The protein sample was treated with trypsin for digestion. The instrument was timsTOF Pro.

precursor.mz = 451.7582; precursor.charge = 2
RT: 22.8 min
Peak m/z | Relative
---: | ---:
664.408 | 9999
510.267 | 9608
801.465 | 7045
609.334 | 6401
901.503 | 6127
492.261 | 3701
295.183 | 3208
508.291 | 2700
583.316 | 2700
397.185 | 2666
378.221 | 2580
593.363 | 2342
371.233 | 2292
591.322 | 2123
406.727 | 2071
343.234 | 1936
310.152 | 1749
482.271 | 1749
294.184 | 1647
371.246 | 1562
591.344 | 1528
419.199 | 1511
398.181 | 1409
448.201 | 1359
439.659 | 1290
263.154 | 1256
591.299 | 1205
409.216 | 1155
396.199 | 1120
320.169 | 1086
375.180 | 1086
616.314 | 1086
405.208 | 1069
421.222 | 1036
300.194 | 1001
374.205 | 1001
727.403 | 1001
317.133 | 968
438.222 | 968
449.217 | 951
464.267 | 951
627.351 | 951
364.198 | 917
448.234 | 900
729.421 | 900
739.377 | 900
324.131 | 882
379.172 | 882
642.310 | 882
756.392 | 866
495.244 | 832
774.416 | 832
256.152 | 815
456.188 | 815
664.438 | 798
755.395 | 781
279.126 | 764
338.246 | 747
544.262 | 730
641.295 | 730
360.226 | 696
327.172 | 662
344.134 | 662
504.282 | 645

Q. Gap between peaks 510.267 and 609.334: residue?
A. A difference of 99.067 is observed; it matches valine (V), residue mass 99.068.

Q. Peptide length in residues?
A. Number of residues: 8.

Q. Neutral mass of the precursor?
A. 901.502 Da, which is the difference m/z − 1.00728 multiplied by 2.

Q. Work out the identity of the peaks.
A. 294.184 = y(2) | 300.194 = int(SLV) | 310.152 = b(3) | 371.233 = int(ASLV) | 379.172 = b(4)-H2O | 397.185 = b(4) | 482.271 = a(5) | 492.261 = b(5)-H2O | 510.267 = b(5) | 591.322 = b(6)-H2O | 593.363 = y(5) | 609.334 = b(6) | 664.408 = y(6) | 756.392 = b(7) | 801.465 = y(7)

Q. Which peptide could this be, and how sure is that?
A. THASLVFK
How sure: 99%
Alternative assignments: -

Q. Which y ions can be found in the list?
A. y2, y5, y6 and y7.